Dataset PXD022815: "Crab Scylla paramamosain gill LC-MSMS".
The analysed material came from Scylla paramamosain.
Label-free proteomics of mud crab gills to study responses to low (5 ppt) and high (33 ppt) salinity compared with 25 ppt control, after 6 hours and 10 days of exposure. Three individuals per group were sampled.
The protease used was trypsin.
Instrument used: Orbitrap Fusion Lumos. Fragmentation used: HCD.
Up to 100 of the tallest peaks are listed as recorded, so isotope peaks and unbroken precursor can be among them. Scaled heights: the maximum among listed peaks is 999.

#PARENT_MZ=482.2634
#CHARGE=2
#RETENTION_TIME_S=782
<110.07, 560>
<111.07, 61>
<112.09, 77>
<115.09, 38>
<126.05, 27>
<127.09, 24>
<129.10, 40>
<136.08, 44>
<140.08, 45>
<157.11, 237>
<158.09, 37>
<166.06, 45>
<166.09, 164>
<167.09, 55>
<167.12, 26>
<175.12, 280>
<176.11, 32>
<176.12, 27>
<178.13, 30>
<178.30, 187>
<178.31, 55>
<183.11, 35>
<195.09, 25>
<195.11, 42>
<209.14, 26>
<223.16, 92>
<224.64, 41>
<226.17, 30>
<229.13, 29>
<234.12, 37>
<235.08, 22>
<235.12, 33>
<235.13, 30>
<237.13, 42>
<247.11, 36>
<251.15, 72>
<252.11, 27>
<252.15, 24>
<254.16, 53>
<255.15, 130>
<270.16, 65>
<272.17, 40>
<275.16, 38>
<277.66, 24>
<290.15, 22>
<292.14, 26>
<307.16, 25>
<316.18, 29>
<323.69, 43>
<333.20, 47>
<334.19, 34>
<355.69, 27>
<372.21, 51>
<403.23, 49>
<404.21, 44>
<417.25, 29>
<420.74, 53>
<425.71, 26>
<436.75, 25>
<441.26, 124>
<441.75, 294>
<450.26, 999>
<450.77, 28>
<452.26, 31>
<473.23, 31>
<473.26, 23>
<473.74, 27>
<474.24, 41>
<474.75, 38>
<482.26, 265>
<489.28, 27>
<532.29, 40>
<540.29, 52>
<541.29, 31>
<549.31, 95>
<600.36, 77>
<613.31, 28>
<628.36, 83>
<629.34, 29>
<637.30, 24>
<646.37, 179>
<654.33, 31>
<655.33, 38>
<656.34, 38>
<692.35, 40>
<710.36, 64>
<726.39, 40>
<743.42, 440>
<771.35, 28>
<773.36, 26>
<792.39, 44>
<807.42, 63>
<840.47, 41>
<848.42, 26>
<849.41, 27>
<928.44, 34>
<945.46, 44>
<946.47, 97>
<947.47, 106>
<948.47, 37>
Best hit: RPPPPM[Oxidation]PR (prob. 90%)
Modified residues: oxidation on M6; Mass error: +0.3 ppm; Share of listed intensity explained: 49%; Protein match: RRM domain-containing protein (O3P69_016372, A0AAW0TDX0); Protein's organism: Scylla paramamosain; Observed mass: 962.512 Da; Stretches of unproven order: P5-M6
Explained peaks: 450.26 (p-CH4SO++), 743.42 (y7-CH4SO), 175.12 (y1), 482.26 (p++), 157.11 (y1-H2O), 646.37 (y6-CH4SO), 255.15 (y2-NH3), 549.31 (y5-CH4SO), 628.36 (b6-CH4SO), 112.09 (immonium R-NH3), 710.36 (y6), 807.42 (y7), 254.16 (b2), 372.21 (y7-CH4SO++), 333.20 (b3-H2O), 404.21 (y7++), 323.69 (y6-CH4SO++), 237.13 (b2-NH3), 224.64 (b4++), 272.17 (y2), 692.35 (b6), 275.16 (y5-CH4SO++), 158.09 (y1-NH3), 334.19 (b3-NH3), 452.26 (y4-CH4SO), 226.17 (a2), 450.77 (p-CH4SO++ M+1), 613.31 (y5), 355.69 (y6++), 176.12 (y1 M+1), 307.16 (y5++), 473.26 (p-H2O++)